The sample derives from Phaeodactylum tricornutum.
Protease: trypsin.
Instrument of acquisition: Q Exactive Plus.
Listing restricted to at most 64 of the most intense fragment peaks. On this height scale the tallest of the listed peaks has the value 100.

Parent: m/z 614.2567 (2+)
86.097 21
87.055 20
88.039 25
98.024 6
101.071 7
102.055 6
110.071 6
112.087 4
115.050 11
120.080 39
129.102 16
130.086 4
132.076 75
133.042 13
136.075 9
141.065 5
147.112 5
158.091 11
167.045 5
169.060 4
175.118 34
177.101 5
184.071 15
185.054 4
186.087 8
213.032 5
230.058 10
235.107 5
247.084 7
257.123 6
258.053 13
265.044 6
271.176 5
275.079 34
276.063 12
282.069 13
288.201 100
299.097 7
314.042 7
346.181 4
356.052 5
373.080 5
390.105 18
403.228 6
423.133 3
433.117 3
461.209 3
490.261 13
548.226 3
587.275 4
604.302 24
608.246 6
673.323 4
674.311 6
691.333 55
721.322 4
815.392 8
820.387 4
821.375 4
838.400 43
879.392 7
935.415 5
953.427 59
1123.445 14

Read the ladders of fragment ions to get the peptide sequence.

The neutral mass is 1226.499 Da for the 2+ precursor at m/z 614.2567.

y ladder, read from the C-terminal end, beginning with water plus a proton (19.018):
y1 175.118: +156.100 = R
y2 288.201: +113.083 = L/I
y3 403.228: +115.027 = D
y4 490.261: +87.033 = S
y5 604.302: +114.041 = N
y6 691.333: +87.031 = S
y7 838.400: +147.067 = F
y8 953.427: +115.027 = D
Subtract the last y ion from the whole peptide (MH+): 274.08 = a gap consistent with C(+57.02) + N

With a proton (1.007) as the starting point, the b ladder from the N-terminus reads:
b2 275.079: +274.072 = a gap consistent with C(+57.02) + N
b3 390.105: +115.026 = D

These singly charged ions give only part of the sequence: <gap 274.072>DFSNSDLR. Each L may be isoleucine.

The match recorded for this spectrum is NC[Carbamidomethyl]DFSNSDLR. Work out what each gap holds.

NC[Carbamidomethyl] accounts for the 274.072 gap (calc. 274.074).
Peptide mass: 1226.499 Da (calculated).

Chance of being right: 99%
Explained peaks: 175.118 y(1) +R, 288.201 y(2) +L, 403.228 y(3) +D, 490.261 y(4) +S, 604.302 y(5) +N, 691.333 y(6) +S, 838.400 y(7) +F, 953.427 y(8) +D, 275.079 b(2) +NC[Carbamidomethyl], 390.105 b(3) +D, 158.091 y(1)-NH3, 271.176 y(2)-NH3, 587.275 y(5)-NH3, 673.323 y(6)-H2O, 674.311 y(6)-NH3, 820.387 y(7)-H2O, 821.375 y(7)-NH3, 935.415 y(8)-H2O, 548.226 y(9)-H2O 2+, 258.053 b(2)-NH3, 373.080 b(3)-NH3, 87.055 a(1), 247.084 a(2), 235.107 int FS, 276.063 int C[Carbamidomethyl]D, 423.133 int C[Carbamidomethyl]DF, 86.097 L/I immonium, 88.039 D immonium, 112.087 R-NH3 immonium, 120.080 F immonium, 133.042 C(cam) immonium